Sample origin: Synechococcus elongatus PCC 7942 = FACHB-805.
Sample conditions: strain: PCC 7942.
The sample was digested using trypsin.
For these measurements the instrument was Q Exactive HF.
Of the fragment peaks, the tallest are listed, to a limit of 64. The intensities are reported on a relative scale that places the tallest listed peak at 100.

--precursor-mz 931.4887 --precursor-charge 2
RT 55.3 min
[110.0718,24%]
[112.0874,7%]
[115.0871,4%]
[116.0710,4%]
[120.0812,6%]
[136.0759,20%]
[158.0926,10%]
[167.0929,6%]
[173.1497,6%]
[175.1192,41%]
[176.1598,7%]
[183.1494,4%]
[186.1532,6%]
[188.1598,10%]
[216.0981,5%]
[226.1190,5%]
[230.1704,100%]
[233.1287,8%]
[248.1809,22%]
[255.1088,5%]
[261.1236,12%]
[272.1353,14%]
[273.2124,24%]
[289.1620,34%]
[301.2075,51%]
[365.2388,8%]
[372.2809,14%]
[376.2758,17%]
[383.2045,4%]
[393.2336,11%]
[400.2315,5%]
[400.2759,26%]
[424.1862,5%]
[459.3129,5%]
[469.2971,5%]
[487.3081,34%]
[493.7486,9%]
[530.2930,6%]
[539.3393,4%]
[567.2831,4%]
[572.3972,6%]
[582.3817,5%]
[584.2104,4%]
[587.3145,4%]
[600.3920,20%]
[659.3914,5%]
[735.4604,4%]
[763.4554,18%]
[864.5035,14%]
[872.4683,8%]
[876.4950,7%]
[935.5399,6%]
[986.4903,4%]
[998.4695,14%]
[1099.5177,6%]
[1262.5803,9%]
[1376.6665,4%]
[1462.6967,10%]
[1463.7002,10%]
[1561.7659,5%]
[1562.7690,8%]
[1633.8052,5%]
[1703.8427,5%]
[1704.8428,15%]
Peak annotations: 230.1704 cleaved tag, 301.2075 b1+, 175.1192 y1+, 487.3081 b3+, 289.1620 y2+, 400.2759 b2+, 273.2124 a1+, 136.0759 imm. Y, 600.3920 b4+, 763.4554 b5+, 998.4695 y8+, 864.5035 b6+, 372.2809 a2+, 272.1353 y2-NH3+, 261.1236 int PY, 158.0926 y1-NH3+, 1463.7002 y12+ isotope, 1462.6967 y12+, 1262.5803 y10+, 233.1287 int PY-CO, 1562.7690 y13+ isotope, 112.0874 imm. R-NH3, 1099.5177 y9+, 572.3972 a4+, 1561.7659 y13+, 582.3817 b4-H2O+, 424.1862 int PYY, 469.2971 b3-H2O+, 216.0981 int SQ, 459.3129 a3+, 735.4604 a5+
Possible peptides: {"[TMT6plex]-AVSLYTPYYSQANR": "secure"}
Modified residues: a TMT 6/10/11-plex tag on the N-terminus
Monoisotopic mass: 1860.9573 Da
Error: +3.0 ppm
Protein match: Uncharacterized protein (Synpcc7942_0862, Q31PX7)
Position in protein: 13-26
Species: Synechococcus elongatus